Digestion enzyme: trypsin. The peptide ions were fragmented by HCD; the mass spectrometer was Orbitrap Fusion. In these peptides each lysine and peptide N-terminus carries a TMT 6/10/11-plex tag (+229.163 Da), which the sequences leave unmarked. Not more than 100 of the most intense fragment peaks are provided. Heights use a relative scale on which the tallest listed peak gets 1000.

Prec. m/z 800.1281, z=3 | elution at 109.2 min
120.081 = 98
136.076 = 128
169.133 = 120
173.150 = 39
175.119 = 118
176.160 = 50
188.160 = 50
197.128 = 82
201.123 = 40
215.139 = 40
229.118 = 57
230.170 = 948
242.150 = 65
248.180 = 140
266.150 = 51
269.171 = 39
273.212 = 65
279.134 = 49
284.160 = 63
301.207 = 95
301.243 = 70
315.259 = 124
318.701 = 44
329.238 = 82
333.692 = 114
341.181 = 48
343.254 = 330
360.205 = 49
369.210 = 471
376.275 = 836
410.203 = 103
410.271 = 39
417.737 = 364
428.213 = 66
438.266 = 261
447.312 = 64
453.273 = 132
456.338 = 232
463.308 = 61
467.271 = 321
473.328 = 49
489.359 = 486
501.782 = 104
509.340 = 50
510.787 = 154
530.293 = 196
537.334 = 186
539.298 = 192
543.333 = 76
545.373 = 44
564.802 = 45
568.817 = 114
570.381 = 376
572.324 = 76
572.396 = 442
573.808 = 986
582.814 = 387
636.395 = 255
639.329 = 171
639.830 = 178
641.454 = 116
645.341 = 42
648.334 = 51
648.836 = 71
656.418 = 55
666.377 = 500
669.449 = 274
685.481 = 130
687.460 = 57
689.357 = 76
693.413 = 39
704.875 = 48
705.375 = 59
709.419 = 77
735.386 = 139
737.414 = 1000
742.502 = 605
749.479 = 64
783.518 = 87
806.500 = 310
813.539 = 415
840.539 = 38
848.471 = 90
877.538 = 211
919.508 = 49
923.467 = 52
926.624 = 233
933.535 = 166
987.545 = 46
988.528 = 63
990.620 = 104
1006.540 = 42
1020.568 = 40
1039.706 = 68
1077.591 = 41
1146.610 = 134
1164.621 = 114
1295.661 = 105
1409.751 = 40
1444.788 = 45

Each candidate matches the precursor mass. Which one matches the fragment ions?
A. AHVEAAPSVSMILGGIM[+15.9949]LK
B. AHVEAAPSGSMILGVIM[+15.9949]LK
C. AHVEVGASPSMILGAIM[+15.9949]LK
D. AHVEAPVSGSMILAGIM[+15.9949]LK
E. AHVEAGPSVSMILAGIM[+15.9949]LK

Option D. Count of matched b and y ions: 14 for A, 13 for B, 20 for C, 28 for D and 23 for E.

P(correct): 99%
Fragment assignments:
| m/z | ion |
|---|---|
| 737.414 | b5 |
| 573.808 | b10-H2O^2 |
| 230.170 | intact tag |
| 376.275 | y1 |
| 742.502 | y5-CH4SO |
| 666.377 | b4 |
| 489.359 | y2 |
| 369.210 | b5^2 |
| 572.396 | y3-CH4SO |
| 813.539 | y6-CH4SO |
| 582.814 | b10^2 |
| 417.737 | b6^2 |
| 467.271 | b7^2 |
| 806.500 | y5 |
| 438.266 | b2 |
| 636.395 | y3 |
| 926.624 | y7-CH4SO |
| 877.538 | y6 |
| 530.293 | b9-H2O^2 |
| 539.298 | b9^2 |
| 537.334 | b3 |
| 639.830 | b11-H2O^2 isotope |
| 639.329 | b11-H2O^2 |
| 933.535 | b7 |
| 510.787 | b8^2 |
| 1146.610 | b10-H2O |
| 685.481 | y4-CH4SO |
| 169.133 | internal PV-CO |
| 1164.621 | b10 |
| 333.692 | b4^2 |
| 1295.661 | b11 |
| 990.620 | y7 |
| 501.782 | b8-H2O^2 |
| 301.207 | b1 |
| 197.128 | internal PV |
| 709.419 | a5 |
| 648.836 | b11^2 isotope |
| 1039.706 | y8-CH4SO |
| 428.213 | internal PVSGS |
| 273.212 | a1 |
| 242.150 | internal LAG |
| 749.479 | y4 |
| 284.160 | internal PVS |
| 705.375 | b12^2 isotope |
| 229.118 | internal VE |
| 648.334 | b11^2 |
| 266.150 | internal PVS-H2O |
| 509.340 | a3 |
| 360.205 | b5-H2O^2 |
| 704.875 | b12^2 |
| 341.181 | internal PVSG |
| 318.701 | y3^2 |
| 1077.591 | b9 |
| 1020.568 | b8 |
| 201.123 | internal VE-CO |
| 410.271 | a2 |
| 269.171 | b3^2 |